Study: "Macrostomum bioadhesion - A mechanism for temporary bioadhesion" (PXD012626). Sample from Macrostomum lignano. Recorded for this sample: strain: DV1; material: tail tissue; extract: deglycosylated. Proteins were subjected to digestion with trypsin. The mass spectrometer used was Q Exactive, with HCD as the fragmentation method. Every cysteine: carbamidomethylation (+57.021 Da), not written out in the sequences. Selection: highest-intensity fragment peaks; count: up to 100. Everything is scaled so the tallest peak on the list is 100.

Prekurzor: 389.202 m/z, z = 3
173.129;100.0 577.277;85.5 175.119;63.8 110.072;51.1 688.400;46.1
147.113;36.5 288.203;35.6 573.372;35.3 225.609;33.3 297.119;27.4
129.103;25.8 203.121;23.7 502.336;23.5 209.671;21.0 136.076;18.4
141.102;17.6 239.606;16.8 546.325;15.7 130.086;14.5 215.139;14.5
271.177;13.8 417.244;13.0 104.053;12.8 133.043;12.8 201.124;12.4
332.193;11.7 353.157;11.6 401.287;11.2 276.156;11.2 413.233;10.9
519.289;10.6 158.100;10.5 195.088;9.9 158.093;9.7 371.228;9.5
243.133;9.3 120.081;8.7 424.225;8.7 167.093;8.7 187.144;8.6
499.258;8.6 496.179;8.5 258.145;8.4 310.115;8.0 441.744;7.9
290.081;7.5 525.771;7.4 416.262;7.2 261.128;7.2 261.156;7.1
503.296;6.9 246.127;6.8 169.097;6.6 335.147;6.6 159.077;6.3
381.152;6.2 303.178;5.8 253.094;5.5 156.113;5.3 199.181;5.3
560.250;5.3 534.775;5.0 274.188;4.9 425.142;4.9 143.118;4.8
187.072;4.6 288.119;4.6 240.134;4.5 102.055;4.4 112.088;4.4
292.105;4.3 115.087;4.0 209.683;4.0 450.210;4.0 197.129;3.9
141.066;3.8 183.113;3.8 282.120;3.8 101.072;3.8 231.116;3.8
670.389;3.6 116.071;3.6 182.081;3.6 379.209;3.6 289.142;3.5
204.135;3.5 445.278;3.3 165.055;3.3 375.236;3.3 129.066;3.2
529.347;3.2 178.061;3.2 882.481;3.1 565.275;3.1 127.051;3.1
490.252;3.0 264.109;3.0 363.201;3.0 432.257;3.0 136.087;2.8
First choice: PADGHDATLLR
Confidence: good
Mods: none
Molecular formula: C49H80N16O17
Monoisotopic mass: 1164.5887 Da
Matched intensity: 36%
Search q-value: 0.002
Order not fixed by the main ion series: none
Identified fragments: Imm-H 110.072; Imm-R-NH3 112.088; a2 141.102; y1-NH3 158.093; b2 169.097; y1 175.119; b5(2+) 239.606; y2-NH3 271.177; internal-DAT 288.119; y2 288.203; b6(2+) 297.119; internal-DGH 310.115; internal-ADGH 381.152; y3 401.287; y7(2+) 413.233; internal-DGHD 425.142; y8(2+) 441.744; y9-H2O(2+) 490.252; y9(2+) 499.258; y4 502.336; y10-H2O(2+) 525.771; y10(2+) 534.775; y5 573.372; y6-H2O 670.389; y6 688.400; y8 882.481